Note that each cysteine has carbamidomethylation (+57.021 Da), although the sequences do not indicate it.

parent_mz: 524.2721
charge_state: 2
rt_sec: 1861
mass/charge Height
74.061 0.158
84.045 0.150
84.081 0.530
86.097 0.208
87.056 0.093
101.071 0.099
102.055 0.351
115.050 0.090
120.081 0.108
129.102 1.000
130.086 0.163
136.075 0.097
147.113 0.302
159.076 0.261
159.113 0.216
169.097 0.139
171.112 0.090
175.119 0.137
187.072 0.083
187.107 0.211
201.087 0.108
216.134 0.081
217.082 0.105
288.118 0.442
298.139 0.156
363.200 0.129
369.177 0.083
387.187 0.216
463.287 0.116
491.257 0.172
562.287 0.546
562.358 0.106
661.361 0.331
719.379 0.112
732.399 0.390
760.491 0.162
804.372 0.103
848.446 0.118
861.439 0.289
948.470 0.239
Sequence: VSEAVAQSTR, 99%
Modified residues: none
Chemical formula: C42H74N14O17
Calculated monoisotopic mass: 1046.5356 Da
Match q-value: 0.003
Protein match: Triosephosphate isomerase (TPI1, P15426)
Location: 197-206
Labelled peaks: imm T (74.061), imm E-H2O (84.045), imm Q (101.071), imm E (102.055), a2 (159.113), b2-H2O (169.097), y1 (175.119), b2 (187.107), internal-SEA (288.118), b3-H2O (298.139), y3 (363.200), b4-H2O (369.177), b4 (387.187), y4 (491.257), y5 (562.287), y6 (661.361), y7 (732.399), y8 (861.439), y9 (948.470)

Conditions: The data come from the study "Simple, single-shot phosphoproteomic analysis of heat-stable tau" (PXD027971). Species listed for the study: Macaca mulatta and Rattus norvegicus. The sample: material: dorsolateral prefrontal cortex; time: 19.5 years of age; age group: aged, low tau phosphorylation; extract: heat-stable fraction, total lysate (unenriched). Digest: trypsin. Instrument: Q Exactive.